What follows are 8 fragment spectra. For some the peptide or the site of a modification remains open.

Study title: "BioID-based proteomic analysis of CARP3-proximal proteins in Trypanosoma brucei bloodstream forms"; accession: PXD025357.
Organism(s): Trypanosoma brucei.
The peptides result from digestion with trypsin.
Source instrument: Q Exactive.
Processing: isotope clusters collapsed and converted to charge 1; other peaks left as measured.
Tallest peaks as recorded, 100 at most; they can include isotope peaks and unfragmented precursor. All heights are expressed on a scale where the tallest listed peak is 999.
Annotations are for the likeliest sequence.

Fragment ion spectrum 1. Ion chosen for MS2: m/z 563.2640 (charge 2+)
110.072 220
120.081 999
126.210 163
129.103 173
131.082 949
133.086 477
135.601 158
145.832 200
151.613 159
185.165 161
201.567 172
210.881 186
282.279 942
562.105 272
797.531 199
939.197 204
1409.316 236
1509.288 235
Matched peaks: [(110.072, "immonium H")]
First choice: KGSHQM(+15.99)HER
Probability: 45%
Observed mass: 1124.513 Da

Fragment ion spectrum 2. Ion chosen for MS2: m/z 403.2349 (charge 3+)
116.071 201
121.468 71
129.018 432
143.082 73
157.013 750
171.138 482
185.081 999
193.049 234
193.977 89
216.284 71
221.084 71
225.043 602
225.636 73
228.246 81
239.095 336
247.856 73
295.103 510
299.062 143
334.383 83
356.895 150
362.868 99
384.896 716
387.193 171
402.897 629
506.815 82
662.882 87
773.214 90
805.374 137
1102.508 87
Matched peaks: no assignments
First choice: unknown
Observed mass: 1206.683 Da

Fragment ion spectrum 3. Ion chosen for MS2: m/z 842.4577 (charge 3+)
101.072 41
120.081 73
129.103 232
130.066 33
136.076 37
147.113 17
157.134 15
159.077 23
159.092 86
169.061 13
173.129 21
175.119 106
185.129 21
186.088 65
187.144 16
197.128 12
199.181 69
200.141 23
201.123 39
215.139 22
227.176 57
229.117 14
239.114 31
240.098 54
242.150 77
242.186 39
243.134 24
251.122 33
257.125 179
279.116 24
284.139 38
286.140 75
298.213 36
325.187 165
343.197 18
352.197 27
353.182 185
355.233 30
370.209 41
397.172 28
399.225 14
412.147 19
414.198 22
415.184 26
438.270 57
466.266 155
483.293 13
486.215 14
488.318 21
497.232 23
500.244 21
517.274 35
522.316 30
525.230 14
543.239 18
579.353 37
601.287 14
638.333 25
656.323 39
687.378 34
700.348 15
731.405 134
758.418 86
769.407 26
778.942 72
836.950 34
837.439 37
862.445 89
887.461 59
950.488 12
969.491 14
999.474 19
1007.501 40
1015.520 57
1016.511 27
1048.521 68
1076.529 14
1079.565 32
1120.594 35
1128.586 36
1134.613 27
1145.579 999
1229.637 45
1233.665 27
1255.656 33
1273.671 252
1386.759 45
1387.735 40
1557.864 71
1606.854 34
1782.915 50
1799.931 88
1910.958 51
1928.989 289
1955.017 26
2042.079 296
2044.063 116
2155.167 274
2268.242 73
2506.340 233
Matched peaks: no assignments
First choice: not identified
Observed mass: 2524.351 Da

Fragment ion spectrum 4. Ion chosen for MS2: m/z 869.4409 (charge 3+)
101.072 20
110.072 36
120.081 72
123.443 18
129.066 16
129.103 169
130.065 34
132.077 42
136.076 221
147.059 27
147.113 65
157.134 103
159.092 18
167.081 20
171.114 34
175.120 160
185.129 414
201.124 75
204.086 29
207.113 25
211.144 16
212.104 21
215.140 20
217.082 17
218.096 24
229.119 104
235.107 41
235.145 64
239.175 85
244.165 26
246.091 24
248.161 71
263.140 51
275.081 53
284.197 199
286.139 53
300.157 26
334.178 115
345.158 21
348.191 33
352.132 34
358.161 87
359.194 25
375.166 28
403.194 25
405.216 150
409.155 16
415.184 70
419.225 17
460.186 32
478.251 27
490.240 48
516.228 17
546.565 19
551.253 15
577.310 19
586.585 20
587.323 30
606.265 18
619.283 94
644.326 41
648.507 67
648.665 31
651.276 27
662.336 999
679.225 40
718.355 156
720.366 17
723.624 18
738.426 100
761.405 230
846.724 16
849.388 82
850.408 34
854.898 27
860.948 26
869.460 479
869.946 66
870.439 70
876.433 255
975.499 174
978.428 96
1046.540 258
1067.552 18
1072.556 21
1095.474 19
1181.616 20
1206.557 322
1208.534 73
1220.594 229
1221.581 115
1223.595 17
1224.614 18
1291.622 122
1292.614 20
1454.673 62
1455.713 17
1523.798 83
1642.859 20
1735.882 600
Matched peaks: no assignments
First choice: no peptide assigned
Observed mass: 2605.301 Da

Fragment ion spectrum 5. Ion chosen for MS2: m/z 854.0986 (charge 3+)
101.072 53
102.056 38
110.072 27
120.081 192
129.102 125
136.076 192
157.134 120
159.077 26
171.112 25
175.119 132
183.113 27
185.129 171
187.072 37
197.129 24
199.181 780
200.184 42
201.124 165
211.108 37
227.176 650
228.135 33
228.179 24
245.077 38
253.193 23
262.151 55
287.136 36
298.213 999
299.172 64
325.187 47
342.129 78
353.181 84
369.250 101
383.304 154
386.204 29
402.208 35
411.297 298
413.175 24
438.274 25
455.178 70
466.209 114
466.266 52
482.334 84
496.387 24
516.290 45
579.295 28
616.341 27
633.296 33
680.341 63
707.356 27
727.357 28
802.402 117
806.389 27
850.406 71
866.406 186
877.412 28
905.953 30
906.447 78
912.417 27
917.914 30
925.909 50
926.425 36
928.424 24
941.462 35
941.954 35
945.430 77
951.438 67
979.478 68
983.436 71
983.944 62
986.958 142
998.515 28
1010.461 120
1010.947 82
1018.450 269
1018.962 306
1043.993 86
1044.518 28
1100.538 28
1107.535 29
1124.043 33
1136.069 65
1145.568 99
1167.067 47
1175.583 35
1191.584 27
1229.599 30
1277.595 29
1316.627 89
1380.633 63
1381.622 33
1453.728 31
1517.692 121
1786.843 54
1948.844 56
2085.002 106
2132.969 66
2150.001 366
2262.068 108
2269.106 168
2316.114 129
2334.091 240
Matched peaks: no assignments
First choice: no reliable match
Observed mass: 2559.274 Da

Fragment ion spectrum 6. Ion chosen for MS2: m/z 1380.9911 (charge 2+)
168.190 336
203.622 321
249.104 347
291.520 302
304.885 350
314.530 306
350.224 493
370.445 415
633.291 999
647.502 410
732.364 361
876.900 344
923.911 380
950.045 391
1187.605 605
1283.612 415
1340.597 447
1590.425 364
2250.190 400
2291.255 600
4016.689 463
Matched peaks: no assignments
First choice: unassigned
Observed mass: 2759.968 Da

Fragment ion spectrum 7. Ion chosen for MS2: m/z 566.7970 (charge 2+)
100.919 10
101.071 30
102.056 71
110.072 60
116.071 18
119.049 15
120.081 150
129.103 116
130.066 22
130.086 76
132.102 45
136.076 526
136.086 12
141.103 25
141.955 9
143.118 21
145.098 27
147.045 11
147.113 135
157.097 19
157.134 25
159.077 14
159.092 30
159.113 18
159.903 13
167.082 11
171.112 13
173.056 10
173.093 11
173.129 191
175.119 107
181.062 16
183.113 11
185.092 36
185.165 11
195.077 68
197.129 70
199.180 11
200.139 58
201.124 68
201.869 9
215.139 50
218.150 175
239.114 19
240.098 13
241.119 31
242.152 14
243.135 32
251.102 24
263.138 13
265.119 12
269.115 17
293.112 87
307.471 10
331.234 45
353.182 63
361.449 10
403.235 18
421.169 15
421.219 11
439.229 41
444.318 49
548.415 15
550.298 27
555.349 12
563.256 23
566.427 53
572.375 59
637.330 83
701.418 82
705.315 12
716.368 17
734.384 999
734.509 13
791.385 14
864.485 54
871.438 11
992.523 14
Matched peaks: no assignments
First choice: unknown
Observed mass: 1131.579 Da

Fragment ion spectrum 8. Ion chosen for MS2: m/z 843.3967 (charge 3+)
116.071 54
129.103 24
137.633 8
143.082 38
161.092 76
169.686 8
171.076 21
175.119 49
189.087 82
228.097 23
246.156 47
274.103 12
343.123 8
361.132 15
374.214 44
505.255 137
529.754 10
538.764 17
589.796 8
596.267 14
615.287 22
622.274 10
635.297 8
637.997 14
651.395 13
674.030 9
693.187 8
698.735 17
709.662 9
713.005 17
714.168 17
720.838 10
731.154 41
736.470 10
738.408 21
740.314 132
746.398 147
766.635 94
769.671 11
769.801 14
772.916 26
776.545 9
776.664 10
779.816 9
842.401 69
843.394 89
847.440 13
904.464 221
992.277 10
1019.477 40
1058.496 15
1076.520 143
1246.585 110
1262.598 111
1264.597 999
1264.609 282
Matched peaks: no assignments
First choice: no peptide assigned
Observed mass: 2527.168 Da